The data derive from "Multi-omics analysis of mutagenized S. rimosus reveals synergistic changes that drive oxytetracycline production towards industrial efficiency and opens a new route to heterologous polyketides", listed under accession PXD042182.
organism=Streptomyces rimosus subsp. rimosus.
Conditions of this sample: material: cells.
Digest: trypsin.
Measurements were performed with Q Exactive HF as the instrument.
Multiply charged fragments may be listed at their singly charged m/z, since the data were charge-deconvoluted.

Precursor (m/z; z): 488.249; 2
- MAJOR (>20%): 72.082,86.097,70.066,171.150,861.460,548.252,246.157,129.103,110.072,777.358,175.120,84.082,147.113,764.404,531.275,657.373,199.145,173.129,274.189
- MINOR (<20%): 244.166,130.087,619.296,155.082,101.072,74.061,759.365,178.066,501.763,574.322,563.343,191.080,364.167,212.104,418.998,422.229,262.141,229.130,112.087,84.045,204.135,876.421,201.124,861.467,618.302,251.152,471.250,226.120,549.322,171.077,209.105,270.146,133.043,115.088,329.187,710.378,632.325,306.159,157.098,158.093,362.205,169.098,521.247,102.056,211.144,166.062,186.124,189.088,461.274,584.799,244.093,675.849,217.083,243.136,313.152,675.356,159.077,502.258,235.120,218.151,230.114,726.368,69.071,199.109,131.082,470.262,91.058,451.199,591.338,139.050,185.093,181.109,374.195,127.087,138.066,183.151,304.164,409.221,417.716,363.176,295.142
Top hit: VVGTAPSC[Carbamidomethyl]GK (99%)
Molecular formula: C40H70N12O14S | Calculated monoisotopic mass: 974.4855 Da | Bonds covered: 8 of 9 | Protein match: Serine protease (SRIMR7_17785, A0ABY3Z2N2) | Species: Streptomyces rimosus | Observed mass: 974.483 Da | Order not fixed by the main ion series: G3-T4
Fragment annotation:
immonium V: 72.082
immonium P: 70.066
a2: 171.150
y5: 548.252
y1-18: 129.103
y8: 777.358
immonium K-17: 84.082
y1: 147.113
b2: 199.145
y1-17: 130.087
y6: 619.296
immonium T: 74.061
y3: 364.167
internal GTA-18: 212.104
y2: 204.135
y9: 876.421
internal TAP: 270.146
immonium C(cam): 133.043
y2-18: 186.124
internal GTA: 230.114
y4: 451.199